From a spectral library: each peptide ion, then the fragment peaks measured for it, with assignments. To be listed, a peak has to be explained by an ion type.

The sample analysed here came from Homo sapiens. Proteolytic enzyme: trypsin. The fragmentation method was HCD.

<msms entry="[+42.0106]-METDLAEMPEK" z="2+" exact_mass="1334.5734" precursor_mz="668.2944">
<mz_array>102.055 104.053 129.102 130.086 146.063 147.112 173.092 174.058 201.087 201.123 227.102 229.118 303.100 328.113 346.124 373.207 386.137 501.165 504.248 519.175 632.257 633.289 704.325 817.410 932.439 1033.484</mz_array>
<intensity_array>61 31 45 13 50 28 23 65 24 21 18 11 34 25 19 100 12 24 42 21 15 14 45 26 19 21</intensity_array>
<label>"imm. E" "imm. M" "y1-H2O" "y1-NH3" "a1" "y1" "internal AE-CO" "b1" "internal AE" "internal DL-CO" "internal PE" "internal DL" "b2" "internal ETD-H2O" "internal ETD" "y3" "b3-H2O" "b4-H2O" "y4" "b4" "b5" "y5" "y6" "y7" "y8" "y9"</label>
</msms>
ID confidence: almost certain, 99%

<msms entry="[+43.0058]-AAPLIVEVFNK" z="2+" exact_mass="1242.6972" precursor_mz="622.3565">
<mz_array>147.112 169.097 183.149 186.088 211.144 244.128 261.156 283.139 324.227 328.186 342.201 396.224 408.221 507.290 529.815 552.336 636.338 735.405 848.486 961.569 1058.622</mz_array>
<intensity_array>7 7 57 12 66 6 15 28 25 7 7 8 26 11 92 24 37 100 97 36 58</intensity_array>
<label>"y1" "internal AP" "internal PL-CO" "b2" "internal PL" "y2-NH3" "y2" "b3" "internal PLI" "internal VEV" "internal IVE" "b4" "y3" "y4" "y9²⁺" "internal PLIVE" "y5" "y6" "y7" "y8" "y9"</label>
</msms>
ID confidence: almost certain, 99%

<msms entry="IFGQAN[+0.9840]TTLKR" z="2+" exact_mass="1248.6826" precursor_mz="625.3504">
<mz_array>101.072 120.081 158.092 175.119 186.088 233.165 261.160 333.157 495.273 568.812 618.395 733.421 804.458 972.508 989.539 1136.597</mz_array>
<intensity_array>24 83 10 73 17 72 29 14 13 19 56 70 62 21 100 18</intensity_array>
<label>"imm. Q" "imm. F" "y1-NH3" "y1" "internal GQ" "a2" "b2" "internal FGQ" "y9²⁺" "y10²⁺" "y5" "y6" "y7" "y9-NH3" "y9" "y10"</label>
</msms>
ID confidence: almost certain, 99%